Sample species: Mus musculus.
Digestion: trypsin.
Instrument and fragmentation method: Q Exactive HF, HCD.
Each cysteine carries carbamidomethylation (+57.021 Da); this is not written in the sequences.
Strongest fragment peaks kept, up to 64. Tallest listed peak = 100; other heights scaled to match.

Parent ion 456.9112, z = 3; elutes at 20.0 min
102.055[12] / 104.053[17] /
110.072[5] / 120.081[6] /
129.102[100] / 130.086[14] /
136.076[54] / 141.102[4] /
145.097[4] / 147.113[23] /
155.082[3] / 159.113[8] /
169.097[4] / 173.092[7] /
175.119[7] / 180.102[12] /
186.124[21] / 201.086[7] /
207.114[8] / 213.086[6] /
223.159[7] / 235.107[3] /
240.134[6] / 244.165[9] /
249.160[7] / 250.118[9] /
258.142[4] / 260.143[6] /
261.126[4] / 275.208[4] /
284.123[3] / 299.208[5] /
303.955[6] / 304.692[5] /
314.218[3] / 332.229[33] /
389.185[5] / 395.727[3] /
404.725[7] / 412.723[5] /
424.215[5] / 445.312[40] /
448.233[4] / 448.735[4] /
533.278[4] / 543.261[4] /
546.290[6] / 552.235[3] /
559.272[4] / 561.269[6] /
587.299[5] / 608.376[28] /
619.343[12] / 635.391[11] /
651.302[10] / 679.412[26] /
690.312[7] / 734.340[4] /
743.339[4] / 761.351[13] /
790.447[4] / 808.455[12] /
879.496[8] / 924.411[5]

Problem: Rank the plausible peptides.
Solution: MKETAEAYLGKK
Assignment confidence: 0.99

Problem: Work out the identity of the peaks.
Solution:
102.055: immonium E
104.053: immonium M
129.102: y1-H2O
130.086: y1-NH3
136.076: immonium Y
145.097: internal TA-CO
147.113: y1
155.082: internal TA-H2O
173.092: internal TA
186.124: internal GK
201.086: internal AE
207.114: internal AY-CO
223.159: y4²⁺
235.107: internal AY
260.143: b2
275.208: y2
299.208: internal LGK
304.692: y5²⁺
314.218: y3-H2O
332.229: y3
389.185: b3
395.727: y7-H2O²⁺
445.312: y4
533.278: a5
543.261: b5-H2O
546.290: y10-H2O²⁺
561.269: b5
608.376: y5
619.343: y11²⁺
679.412: y6
690.312: b6
743.339: b7-H2O
761.351: b7
790.447: y7-H2O
808.455: y7
879.496: y8
924.411: b8